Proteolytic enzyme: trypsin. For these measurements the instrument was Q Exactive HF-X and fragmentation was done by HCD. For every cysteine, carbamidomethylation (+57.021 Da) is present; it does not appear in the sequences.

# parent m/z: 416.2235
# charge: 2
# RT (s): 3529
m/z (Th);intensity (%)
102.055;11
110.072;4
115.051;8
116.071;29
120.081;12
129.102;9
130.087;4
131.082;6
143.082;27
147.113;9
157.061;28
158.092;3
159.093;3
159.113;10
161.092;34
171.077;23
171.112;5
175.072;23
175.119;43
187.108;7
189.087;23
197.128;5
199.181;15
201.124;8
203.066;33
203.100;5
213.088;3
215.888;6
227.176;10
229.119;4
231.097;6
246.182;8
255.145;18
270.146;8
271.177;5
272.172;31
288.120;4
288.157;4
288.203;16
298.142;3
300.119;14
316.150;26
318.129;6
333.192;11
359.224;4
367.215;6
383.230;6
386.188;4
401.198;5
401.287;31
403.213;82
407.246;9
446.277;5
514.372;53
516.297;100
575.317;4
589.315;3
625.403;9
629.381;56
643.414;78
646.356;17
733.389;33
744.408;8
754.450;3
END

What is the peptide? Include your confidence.
1) SDLLMPR, 99%

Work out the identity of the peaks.
y1: 175.119
y2: 272.172
y3: 403.213
y4: 516.297
y5: 629.381
y6: 744.408
b2: 203.066
b3: 316.150
y1-NH3: 158.092
y2-NH3: 255.145
y3-NH3: 386.188
b3-H2O: 298.142
a2: 175.072
a3: 288.157
LL-CO internal: 199.181
DL-CO internal: 201.124
LL internal: 227.176
DL internal: 229.119